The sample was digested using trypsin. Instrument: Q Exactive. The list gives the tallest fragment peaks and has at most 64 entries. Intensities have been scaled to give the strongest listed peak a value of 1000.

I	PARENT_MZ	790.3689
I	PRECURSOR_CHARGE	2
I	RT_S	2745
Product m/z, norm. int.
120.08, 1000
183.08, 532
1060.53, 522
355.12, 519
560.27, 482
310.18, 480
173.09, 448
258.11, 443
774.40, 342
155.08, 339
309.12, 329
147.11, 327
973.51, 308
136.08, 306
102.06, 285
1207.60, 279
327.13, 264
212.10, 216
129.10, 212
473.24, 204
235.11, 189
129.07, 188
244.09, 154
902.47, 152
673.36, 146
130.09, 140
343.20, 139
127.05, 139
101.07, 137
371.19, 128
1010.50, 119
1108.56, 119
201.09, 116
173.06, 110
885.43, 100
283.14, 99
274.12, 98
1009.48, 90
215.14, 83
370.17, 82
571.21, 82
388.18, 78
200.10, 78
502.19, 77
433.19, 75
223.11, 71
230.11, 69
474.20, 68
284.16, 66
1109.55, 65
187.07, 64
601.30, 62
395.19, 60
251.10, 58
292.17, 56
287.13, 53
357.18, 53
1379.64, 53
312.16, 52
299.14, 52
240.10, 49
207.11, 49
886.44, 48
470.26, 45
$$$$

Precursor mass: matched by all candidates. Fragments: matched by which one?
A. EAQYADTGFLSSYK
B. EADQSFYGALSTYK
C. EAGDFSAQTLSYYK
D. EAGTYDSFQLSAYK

The answer is C, EAGDFSAQTLSYYK. Matched b and y ions per candidate: 5 for A, 5 for B, 13 for C and 5 for D.

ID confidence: very high
Fragment ions: y1 (147.11), y2 (310.18), y3 (473.24), y4 (560.27), y5 (673.36), y6 (774.40), y7 (902.47), y8 (973.51), y9 (1060.53), y10 (1207.60), y12 (1379.64), b2 (201.09), b3 (258.11), y1-H2O (129.10), y1-NH3 (130.09), y2-H2O (292.17), y7-NH3 (885.43), b2-H2O (183.08), b3-H2O (240.10), b4-H2O (355.12), b5-H2O (502.19), a1 (102.06), a2 (173.09), a3 (230.11), AG internal (129.07), GD internal (173.06), AQ internal (200.10), FS-CO internal (207.11), TL internal (215.14), SY-CO internal (223.11), FS internal (235.11), AGD internal (244.09), SY internal (251.10), SAQ internal (287.13), QTL internal (343.20), SAQT internal (388.18), imm(Q) (101.07), imm(F) (120.08), imm(Y) (136.08)